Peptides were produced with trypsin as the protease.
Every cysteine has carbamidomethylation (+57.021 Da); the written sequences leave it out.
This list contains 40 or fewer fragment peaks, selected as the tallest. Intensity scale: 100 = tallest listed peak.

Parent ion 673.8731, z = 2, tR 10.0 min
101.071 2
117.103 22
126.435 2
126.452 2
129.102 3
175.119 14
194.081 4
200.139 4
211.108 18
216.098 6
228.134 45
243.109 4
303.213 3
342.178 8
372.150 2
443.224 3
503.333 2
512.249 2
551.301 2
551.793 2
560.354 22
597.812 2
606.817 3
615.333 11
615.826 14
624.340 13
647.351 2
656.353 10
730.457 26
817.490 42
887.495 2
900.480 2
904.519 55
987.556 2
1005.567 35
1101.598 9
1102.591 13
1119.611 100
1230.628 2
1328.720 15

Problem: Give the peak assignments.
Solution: 175.119 y1 +R | 303.213 y2 +K | 503.333 y4 +SI | 560.354 y5 +G | 730.457 y7 +GL | 817.490 y8 +S | 904.519 y9 +S | 1005.567 y10 +T | 1119.611 y11 +N | 624.340 y12++ +Q | 228.134 b2 +VQ | 342.178 b3 +N | 443.224 b4 +T | 887.495 y9-NH3 | 987.556 y10-H2O | 1101.598 y11-H2O | 1102.591 y11-NH3 | 551.301 y11-H2O++ | 551.793 y11-NH3++ | 615.333 y12-H2O++ | 615.826 y12-NH3++ | 211.108 b2-NH3 | 512.249 b5-H2O | 200.139 a2 | 216.098 NT internal | 243.109 QN internal | 101.071 immonium Q

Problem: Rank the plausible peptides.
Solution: VQNTSSGLGSIKR (prob. 99%)